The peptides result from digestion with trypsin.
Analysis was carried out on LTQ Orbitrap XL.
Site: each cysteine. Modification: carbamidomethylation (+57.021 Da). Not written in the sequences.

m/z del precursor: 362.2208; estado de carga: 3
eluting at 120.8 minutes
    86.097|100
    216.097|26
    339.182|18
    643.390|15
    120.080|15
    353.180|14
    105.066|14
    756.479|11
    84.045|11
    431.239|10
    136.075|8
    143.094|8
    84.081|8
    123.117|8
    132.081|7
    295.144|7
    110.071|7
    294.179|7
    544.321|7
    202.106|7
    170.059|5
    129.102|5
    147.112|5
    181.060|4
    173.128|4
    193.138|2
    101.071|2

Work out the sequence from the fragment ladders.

Precursor m/z 362.2208 at 3+ works out to 1083.641 Da neutral mass.

For the y series, read from the C-terminus and start from water plus a proton (19.018):
y1 147.112: +128.094 = K
y2 294.179: +147.067 = F
y3 431.239: +137.060 = H
y4 544.321: +113.082 = L/I
y5 643.390: +99.069 = V
y6 756.479: +113.089 = L/I
Last y ion to MH+: 328.17 = residues left unassigned

From these steps alone: <328.17>LVLHFK. Read L as L or I.

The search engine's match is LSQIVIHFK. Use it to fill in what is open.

328.17 = LSQ (calculated 328.175)
Peptide mass: 1083.644 Da (calculated).

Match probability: 99%
Identified fragments:
84.05	immonium Q-NH3
84.08	immonium K-NH3
86.10	immonium L/I
101.07	immonium Q
110.07	immonium H
120.08	immonium F
129.10	y1-H2O
147.11	y1
173.13	a2
216.10	internal-SQ
294.18	y2
431.24	y3
544.32	y4
643.39	y5
756.48	y6